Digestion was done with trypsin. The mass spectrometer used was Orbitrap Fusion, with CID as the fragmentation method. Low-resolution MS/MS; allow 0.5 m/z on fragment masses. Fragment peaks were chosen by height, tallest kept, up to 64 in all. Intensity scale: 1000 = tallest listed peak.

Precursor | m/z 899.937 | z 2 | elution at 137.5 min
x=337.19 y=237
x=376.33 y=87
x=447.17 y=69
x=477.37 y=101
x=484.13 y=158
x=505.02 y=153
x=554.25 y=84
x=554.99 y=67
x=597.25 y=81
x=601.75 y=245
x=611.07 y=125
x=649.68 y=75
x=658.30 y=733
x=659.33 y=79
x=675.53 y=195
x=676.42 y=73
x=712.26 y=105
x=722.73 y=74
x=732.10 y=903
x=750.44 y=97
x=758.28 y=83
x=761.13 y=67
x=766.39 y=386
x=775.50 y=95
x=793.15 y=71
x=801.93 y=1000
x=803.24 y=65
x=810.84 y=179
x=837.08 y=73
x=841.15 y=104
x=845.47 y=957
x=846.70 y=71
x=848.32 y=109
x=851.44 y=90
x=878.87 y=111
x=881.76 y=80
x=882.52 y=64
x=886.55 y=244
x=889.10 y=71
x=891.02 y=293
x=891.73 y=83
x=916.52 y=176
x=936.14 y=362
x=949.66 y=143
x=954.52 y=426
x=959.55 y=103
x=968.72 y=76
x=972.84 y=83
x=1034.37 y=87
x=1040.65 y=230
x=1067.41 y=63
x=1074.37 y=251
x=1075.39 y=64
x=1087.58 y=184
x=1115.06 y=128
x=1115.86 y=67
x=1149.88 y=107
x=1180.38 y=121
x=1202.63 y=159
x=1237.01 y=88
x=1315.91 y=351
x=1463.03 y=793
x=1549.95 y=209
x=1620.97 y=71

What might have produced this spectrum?
[TMT6plex]-TQC[Carbamidomethyl]LINQDLFSAC[Carbamidomethyl]
Est. probability: 0.99

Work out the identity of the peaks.
337.19 = y3 | 484.13 = y4 | 597.25 = y5 | 712.26 = y6 | 845.47 = b5 | 891.02 = parent-H2O 2+ | 954.52 = y8 | 959.55 = b6 | 1067.41 = y9 | 1087.58 = b7 | 1180.38 = y10 | 1202.63 = b8 | 1315.91 = b9 | 1463.03 = b10 | 1549.95 = b11 | 1620.97 = b12

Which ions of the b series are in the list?
b5, b6, b7, b8, b9, b10, b11 and b12.